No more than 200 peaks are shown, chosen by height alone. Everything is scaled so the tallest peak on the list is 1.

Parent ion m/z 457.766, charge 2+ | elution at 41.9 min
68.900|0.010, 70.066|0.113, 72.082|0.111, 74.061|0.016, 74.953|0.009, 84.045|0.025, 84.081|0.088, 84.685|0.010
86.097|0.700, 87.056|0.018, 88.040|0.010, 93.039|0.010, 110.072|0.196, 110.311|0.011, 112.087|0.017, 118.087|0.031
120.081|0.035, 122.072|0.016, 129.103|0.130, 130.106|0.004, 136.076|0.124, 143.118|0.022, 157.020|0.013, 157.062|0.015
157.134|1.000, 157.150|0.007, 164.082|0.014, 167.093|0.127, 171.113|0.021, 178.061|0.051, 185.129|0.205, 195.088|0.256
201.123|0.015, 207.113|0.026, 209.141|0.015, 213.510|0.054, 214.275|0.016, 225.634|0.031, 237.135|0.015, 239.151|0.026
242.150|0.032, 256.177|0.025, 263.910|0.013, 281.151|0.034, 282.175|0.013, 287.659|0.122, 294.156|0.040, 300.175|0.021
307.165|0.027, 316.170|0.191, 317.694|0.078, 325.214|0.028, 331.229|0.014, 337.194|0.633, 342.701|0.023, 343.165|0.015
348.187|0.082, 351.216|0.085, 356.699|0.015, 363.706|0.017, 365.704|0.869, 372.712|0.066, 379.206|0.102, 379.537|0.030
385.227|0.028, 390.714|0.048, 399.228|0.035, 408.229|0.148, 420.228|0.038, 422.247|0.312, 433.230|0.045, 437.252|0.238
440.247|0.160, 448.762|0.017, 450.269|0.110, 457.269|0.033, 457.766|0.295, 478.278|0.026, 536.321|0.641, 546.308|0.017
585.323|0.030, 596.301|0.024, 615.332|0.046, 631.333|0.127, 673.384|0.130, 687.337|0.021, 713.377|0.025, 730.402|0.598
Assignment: ALGHVRYV [0.99]
Monoisotopic mass: 913.5134 Da
Matched intensity: 76%
Bonds covered: 7 of 7
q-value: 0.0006
Protein match: 1-acyl-sn-glycerol-3-phosphate acyltransferase epsilon (AGPAT5, Q9NUQ2)
Species: Homo sapiens
Measured neutral mass: 913.517 Da
Order not shown by the fragments: none
Peak annotations:
m/z 118.087: y1+
m/z 281.151: y2+
m/z 437.252: y3+
m/z 536.321: y4+
m/z 673.384: y5+
m/z 337.194: y5++
m/z 730.402: y6+
m/z 365.704: y6++
m/z 422.247: y7++
m/z 185.129: b2+
m/z 242.150: b3+
m/z 379.206: b4+
m/z 478.278: b5+
m/z 317.694: b6++
m/z 399.228: b7++
m/z 420.228: y3-NH3+
m/z 713.377: y6-NH3+
m/z 390.714: b7-NH3++
m/z 157.134: a2+
m/z 351.216: a4+
m/z 448.762: prec-H2O++
m/z 457.766: prec++
m/z 143.118: internal-LG-CO
m/z 167.093: internal-GH-CO
m/z 171.113: internal-LG
m/z 195.088: internal-GH
m/z 209.141: internal-HV-CO
m/z 237.135: internal-HV
m/z 256.177: internal-VR
m/z 294.156: internal-GHV
m/z 72.082: imm V
m/z 86.097: imm L/I
m/z 110.072: imm H
m/z 112.087: imm R-NH3
m/z 136.076: imm Y

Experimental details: The sample derives from Homo sapiens. Sample details: extract: MHC class I immunoprecipitated peptides. No protease digestion was performed before the peptides were measured. Instrument | orbitrap.